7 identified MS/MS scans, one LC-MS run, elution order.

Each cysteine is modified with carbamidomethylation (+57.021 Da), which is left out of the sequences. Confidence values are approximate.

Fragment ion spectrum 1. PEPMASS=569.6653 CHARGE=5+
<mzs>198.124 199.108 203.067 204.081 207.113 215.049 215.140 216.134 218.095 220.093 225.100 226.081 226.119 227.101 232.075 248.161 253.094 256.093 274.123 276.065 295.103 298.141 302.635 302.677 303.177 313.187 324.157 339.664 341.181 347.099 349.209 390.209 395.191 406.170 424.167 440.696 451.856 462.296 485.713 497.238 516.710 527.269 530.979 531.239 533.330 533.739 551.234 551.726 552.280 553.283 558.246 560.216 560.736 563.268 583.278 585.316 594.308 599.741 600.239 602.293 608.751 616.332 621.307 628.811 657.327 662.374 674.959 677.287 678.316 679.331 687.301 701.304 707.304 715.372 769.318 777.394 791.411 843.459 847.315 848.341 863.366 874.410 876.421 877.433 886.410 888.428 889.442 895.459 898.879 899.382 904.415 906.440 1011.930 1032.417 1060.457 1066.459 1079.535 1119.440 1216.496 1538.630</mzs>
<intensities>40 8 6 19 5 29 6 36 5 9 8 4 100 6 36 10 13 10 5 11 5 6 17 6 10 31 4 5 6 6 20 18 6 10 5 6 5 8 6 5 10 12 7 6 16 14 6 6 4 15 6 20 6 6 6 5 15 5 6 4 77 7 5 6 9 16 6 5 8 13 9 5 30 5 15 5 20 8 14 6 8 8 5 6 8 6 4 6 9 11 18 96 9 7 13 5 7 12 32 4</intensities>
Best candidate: SVPQPSKPPEASTPSHPSGQCCHSGAR picked at isotope +1, almost certain, 98%
Elemental formula: C116H183N39O41S2
Intensity explained: 40%
Bonds covered: 15 of 26
From protein: Epidermal growth factor receptor kinase (EmuJ_000128200, A0A087VYW7)
Matched peaks:
303.177,y3
390.209,y4
527.269,y5
687.301,y6
424.167,y7^2+
1032.417,y9
516.710,y9^2+
1119.440,y10
560.216,y10^2+
1216.496,y11
608.751,y11^2+
406.170,y11^3+
677.287,y12^2+
451.856,y12^3+
769.318,y14^2+
863.366,y16^2+
898.879,y17^2+
1011.930,y19^2+
674.959,y19^3+
1060.457,y20^2+
707.304,y20^3+
886.410,y25^3+
906.440,b18^2+
599.741,y11-H2O^2+
600.239,y11-NH3^2+
395.191,b4-NH3
594.308,b12-H2O^2+
298.141,PEA internal
313.187,PSK internal
324.157,PPE internal
899.382,y17^2+ iso1

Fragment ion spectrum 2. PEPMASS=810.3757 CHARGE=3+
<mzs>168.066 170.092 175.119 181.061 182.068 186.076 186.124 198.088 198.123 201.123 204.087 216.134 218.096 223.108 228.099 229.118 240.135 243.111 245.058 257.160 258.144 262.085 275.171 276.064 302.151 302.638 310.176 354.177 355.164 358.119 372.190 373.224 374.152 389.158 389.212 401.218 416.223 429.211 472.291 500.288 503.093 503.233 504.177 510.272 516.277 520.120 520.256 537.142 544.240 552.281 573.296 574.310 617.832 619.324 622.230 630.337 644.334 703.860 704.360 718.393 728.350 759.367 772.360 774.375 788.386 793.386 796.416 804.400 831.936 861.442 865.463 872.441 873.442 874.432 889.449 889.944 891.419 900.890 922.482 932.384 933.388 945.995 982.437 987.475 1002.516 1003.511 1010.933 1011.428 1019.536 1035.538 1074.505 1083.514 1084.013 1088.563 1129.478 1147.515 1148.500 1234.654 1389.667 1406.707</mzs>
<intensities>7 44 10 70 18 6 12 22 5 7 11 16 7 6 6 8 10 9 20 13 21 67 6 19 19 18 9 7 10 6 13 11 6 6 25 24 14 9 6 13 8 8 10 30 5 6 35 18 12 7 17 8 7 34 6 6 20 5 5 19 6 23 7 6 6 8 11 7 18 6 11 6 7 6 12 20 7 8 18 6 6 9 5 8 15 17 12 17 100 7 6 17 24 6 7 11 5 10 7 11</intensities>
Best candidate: NM(ox)CDIDAGKGDSKPGFVVMNQK picked at isotope +2, almost certain, 99%
Elemental formula: C100H163N29O35S3
Intensity explained: 61%
Bonds covered: 17 of 21
From protein: T complex protein 1 subunit zeta (EmuJ_000140900, A0A077RCZ4)
Matched peaks:
275.171,y2
389.212,y3
520.256,y4
619.324,y5
718.393,y6
865.463,y7
922.482,y8
1019.536,y9
510.272,y9^2+
574.310,y10^2+
1234.654,y11
617.832,y11^2+
1406.707,y13
703.860,y13^2+
796.416,y15^2+
831.936,y16^2+
889.449,y17^2+
945.995,y18^2+
1003.511,y19^2+
1083.514,y20^2+
262.085,b2
537.142,b4
257.160,y2-H2O
258.144,y2-NH3
372.190,y3-NH3
503.233,y4-NH3
1002.516,y9-NH3
1389.667,y13-NH3
1074.505,y20-H2O^2+
198.088,b2-CH4SO
245.058,b2-NH3
358.119,b3-CH4SO
520.120,b4-NH3
1011.428,b19-NH3^2+
186.124,GK internal
198.123,SK-H2O internal
201.123,DI-CO internal
216.134,SK internal
229.118,DI internal
243.111,NQ internal
276.064,CD internal
302.151,PGF internal
374.152,MNQ internal
401.218,PGFV internal
500.288,PGFVV internal
504.177,CDID internal
704.360,y13^2+ iso1
889.944,y17^2+ iso1
1084.013,y20^2+ iso1

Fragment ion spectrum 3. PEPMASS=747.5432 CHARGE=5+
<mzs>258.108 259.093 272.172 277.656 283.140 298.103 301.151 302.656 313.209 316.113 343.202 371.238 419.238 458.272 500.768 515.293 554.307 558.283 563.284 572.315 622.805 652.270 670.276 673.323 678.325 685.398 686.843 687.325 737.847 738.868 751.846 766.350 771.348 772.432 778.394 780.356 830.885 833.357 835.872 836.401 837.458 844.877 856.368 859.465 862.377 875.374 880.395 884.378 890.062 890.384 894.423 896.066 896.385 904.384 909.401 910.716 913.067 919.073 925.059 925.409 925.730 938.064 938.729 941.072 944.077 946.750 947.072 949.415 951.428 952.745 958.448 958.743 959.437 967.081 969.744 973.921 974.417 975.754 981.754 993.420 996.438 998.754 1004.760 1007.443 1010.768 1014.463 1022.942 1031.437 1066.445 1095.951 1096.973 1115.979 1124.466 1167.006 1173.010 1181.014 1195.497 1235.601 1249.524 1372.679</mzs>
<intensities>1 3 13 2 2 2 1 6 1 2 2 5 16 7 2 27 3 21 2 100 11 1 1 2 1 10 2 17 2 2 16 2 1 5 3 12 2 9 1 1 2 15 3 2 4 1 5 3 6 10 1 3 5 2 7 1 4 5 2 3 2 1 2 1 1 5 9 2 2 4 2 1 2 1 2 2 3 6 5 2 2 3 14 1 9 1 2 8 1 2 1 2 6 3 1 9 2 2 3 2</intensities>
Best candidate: RRPVNVDYDEEEGEEEDEGIHSTSTSSLGGSVPR picked at isotope +1, almost certain, 99%
Elemental formula: C152H238N46O64
Intensity explained: 68%
Bonds covered: 26 of 33
From protein: Lamin dm0 (EmuJ_000973500, A0A068YB74)
Matched peaks:
272.172,y2
371.238,y3
458.272,y4
515.293,y5
572.315,y6
685.398,y7
343.202,y7^2+
772.432,y8
859.465,y9
1372.679,y14
686.843,y14^2+
958.448,y19^2+
313.209,b2
837.458,b7
419.238,b7^2+
500.768,b8^2+
558.283,b9^2+
622.805,b10^2+
687.325,b11^2+
751.846,b12^2+
780.356,b13^2+
844.877,b14^2+
909.401,b15^2+
973.921,b16^2+
1031.437,b17^2+
1095.951,b18^2+
1124.466,b19^2+
1181.014,b20^2+
1249.524,b21^2+
833.357,b21^3+
862.377,b22^3+
925.059,b24^3+
958.743,b25^3+
554.307,y6-H2O
277.656,y6-H2O^2+
1014.463,y20-NH3^2+
678.325,b11-H2O^2+
771.348,b13-H2O^2+
835.872,b14-H2O^2+
259.093,EE internal
298.103,EEG-H2O internal
301.151,GGSV internal
316.113,EEG internal
974.417,b16^2+ iso1

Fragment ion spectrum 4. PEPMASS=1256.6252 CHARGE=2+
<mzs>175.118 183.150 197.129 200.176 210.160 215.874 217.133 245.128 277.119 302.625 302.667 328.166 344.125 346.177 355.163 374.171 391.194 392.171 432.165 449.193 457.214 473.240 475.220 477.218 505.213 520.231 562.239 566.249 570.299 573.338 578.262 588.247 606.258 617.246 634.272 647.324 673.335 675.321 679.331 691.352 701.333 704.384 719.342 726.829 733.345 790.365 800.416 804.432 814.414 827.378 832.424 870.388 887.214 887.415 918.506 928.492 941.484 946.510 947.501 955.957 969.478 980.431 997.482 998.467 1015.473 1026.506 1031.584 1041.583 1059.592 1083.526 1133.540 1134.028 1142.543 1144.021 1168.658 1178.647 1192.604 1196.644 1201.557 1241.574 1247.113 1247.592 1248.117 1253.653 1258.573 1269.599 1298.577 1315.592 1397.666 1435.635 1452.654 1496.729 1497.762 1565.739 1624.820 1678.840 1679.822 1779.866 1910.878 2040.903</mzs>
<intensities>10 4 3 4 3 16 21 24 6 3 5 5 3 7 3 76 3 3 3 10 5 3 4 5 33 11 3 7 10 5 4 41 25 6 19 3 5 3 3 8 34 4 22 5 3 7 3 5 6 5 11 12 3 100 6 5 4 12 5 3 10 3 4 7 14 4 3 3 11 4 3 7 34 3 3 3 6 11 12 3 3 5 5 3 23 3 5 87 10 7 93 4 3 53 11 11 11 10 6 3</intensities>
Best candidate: KVPFEMTIIHGGWQPGVNAGGCR picked at isotope +1, almost certain, 99%
Elemental formula: C111H171N33O30S2
Intensity explained: 73%
Bonds covered: 18 of 22
From protein: Calpain A (EmuJ_000911200, A0A068Y9K5)
Matched peaks:
175.118,y1
392.171,y3
449.193,y4
520.231,y5
634.272,y6
733.345,y7
790.365,y8
887.415,y9
1015.473,y10
1201.557,y11
1258.573,y12
1315.592,y13
1452.654,y14
726.829,y14^2+
1565.739,y15
1678.840,y16
1779.866,y17
955.957,y18^2+
1142.543,y21^2+
946.510,b8
1059.592,b9
1196.644,b10
1253.653,b11
1624.820,b14
432.165,y4-NH3
617.246,y6-NH3
870.388,y9-NH3
1298.577,y13-NH3
1435.635,y14-NH3
1133.540,y21-H2O^2+
1134.028,y21-NH3^2+
210.160,b2-H2O
928.492,b8-H2O
1041.583,b9-H2O
1178.647,b10-H2O
200.176,a2
918.506,a8
1168.658,a10
1247.113,p-H2O^2+
1247.592,p-NH3^2+
197.129,VP internal
217.133,PF-CO internal
245.128,PF internal
277.119,FE internal
328.166,MTI-H2O internal
346.177,MTI internal
374.171,PFE internal
473.240,VPFE internal
475.220,EMTI internal
505.213,PFEM internal
606.258,PFEMT internal
719.342,PFEMTI internal

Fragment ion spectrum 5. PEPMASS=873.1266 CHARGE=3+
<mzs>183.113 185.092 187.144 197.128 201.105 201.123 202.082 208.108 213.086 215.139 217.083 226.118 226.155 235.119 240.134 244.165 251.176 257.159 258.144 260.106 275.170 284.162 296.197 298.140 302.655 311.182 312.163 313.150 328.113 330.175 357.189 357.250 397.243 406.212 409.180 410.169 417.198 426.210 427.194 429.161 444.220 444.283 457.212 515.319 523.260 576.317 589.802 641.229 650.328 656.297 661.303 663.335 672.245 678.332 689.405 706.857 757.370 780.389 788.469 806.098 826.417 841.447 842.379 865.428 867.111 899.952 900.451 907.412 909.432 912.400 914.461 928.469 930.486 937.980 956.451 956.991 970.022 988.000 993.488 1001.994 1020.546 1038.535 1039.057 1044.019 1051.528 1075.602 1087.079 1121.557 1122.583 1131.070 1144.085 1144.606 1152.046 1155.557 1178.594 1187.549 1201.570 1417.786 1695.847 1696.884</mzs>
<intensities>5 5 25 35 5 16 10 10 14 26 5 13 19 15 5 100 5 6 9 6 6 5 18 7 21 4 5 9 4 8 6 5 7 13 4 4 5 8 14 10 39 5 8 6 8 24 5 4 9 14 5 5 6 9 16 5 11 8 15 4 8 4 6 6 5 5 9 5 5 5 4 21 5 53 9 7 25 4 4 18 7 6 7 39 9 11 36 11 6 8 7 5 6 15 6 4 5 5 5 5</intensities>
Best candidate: SNKNPHPGRPDAPLTCLFVASLPK picked at isotope +1, highly likely, 90%
Elemental formula: C116H186N34O33S
Intensity explained: 38%
Bonds covered: 10 of 23
From protein: Nucleolin (EmuJ_000462200, A0A068Y5C6)
Matched peaks:
244.165,y2
357.250,y3
444.283,y4
515.319,y5
970.022,y18^2+
1087.079,y20^2+
1144.085,y21^2+
202.082,b2
330.175,b3
444.220,b4
678.332,b6
928.469,b17^2+
1001.994,b18^2+
1051.528,b19^2+
226.155,y2-H2O
312.163,b3-H2O
313.150,b3-NH3
426.210,b4-H2O
427.194,b4-NH3
523.260,b5-H2O
661.303,b6-NH3
757.370,b7-H2O
993.488,b18-NH3^2+
1121.557,b21-H2O^2+
1178.594,b22-NH3^2+
867.111,p-NH3^3+
240.134,VAS-H2O internal
258.144,VAS internal
311.182,PGR internal
357.189,NKN internal

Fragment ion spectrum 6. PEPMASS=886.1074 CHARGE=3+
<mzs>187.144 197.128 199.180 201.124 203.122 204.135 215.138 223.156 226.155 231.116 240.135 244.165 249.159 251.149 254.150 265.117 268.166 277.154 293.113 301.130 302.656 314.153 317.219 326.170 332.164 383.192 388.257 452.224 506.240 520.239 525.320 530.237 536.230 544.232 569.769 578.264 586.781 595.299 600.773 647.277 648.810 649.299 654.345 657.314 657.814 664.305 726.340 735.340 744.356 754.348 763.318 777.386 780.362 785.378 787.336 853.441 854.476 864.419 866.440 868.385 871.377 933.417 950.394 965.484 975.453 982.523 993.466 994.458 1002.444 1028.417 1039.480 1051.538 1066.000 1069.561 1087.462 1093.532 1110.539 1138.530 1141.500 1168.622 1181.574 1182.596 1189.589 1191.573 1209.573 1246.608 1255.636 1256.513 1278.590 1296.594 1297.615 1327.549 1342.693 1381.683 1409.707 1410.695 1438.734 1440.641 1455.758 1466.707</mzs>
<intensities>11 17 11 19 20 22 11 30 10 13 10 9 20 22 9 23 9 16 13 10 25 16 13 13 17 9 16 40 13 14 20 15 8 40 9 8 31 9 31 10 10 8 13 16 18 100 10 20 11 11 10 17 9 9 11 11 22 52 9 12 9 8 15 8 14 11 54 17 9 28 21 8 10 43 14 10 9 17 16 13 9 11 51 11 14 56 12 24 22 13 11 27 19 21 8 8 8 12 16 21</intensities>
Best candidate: YEKDNHYHILSSVSQSLEHALGK picked at isotope +1, almost certain, 99%
Elemental formula: C117H179N33O38
Intensity explained: 31%
Bonds covered: 17 of 22
From protein: Glutamate dehydrogenase (A0A068Y8H1)
Matched peaks:
204.135,y2
317.219,y3
388.257,y4
525.320,y5
654.345,y6
854.476,y8
982.523,y9
1069.561,y10
1168.622,y11
1342.693,y13
1455.758,y14
1246.608,y22^2+
293.113,b2
536.230,b4
787.336,b6
950.394,b7
1087.462,b8
544.232,b8^2+
600.773,b9^2+
657.314,b10^2+
744.356,b12^2+
1066.000,b18^2+
1051.538,y10-H2O
1438.734,y14-NH3
1296.594,b10-NH3
648.810,b10-NH3^2+
735.340,b12-H2O^2+
785.378,b13-NH3^2+
265.117,a2
657.814,b10^2+ iso1
Probable second peptide in the scan: YLYDRCPAVASIGPVESLPDYNR [z=3] - b2 277.154, y3 452.224, y5 664.305, y6 777.386, y7 864.419, b6 871.377, y8 993.466, b9 1138.530, y10 1189.589, b10 1209.573, b13 1466.707

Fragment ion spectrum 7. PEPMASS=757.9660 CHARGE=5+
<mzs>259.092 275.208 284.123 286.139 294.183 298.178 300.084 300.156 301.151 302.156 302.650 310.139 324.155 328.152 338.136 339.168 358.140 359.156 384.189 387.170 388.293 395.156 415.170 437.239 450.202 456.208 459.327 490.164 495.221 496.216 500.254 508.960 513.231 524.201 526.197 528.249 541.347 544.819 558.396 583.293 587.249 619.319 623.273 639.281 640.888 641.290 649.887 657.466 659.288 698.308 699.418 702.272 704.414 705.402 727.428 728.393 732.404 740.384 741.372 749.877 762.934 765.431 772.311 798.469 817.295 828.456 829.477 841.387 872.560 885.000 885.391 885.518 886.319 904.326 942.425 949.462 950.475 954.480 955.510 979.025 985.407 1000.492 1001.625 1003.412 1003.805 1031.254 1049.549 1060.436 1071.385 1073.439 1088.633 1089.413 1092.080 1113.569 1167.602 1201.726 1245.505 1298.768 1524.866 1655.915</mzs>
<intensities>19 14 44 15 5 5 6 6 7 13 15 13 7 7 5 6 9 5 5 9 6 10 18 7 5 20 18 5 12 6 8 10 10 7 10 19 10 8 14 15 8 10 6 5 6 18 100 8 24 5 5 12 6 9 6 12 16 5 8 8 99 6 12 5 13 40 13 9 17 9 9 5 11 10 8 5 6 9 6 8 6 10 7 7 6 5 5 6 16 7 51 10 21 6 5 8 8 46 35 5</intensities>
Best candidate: ANPTEQMDDSVGVEEPEGMLMPEPISESQVVALKK picked at isotope +1, almost certain, 99%
Elemental formula: C160H262N40O59S3
Intensity explained: 65%
Bonds covered: 19 of 34
From protein: Calpain A (EmuJ_000911200, A0A068Y9K5)
Matched peaks:
275.208,y2
388.293,y3
459.327,y4
558.396,y5
657.466,y6
872.560,y8
1088.633,y10
544.819,y10^2+
1201.726,y11
1298.768,y12
649.887,y12^2+
1524.866,y14
762.934,y14^2+
508.960,y14^3+
1655.915,y15
828.456,y15^2+
885.000,y16^2+
979.025,y18^2+
1092.080,y20^2+
728.393,y20^3+
384.189,b4
513.231,b5
641.290,b6
1089.413,b10
1245.505,b12
640.888,y12-H2O^2+
705.402,y13-H2O^2+
495.221,b5-H2O
623.273,b6-H2O
259.092,EE internal
284.123,PEG internal
286.139,GVE internal
298.178,PIS internal
302.156,GML internal
310.139,PTE-H2O internal
324.155,PEP internal
328.152,PTE internal
359.156,TEQ internal
437.239,PEPI internal
456.208,PTEQ internal
490.164,QMDD internal
528.249,PEGML internal
587.249,PTEQM internal
659.288,PEGMLM internal
702.272,PTEQMD internal

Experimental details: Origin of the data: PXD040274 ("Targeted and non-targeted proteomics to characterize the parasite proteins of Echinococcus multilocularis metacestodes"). The sample is from Echinococcus multilocularis. Conditions of this sample: material: metacestode vesicle tissue; method: nanoLC C18, Q Exactive, data-dependent label-free. Digestion protease: trypsin. Precursors were fragmented using HCD.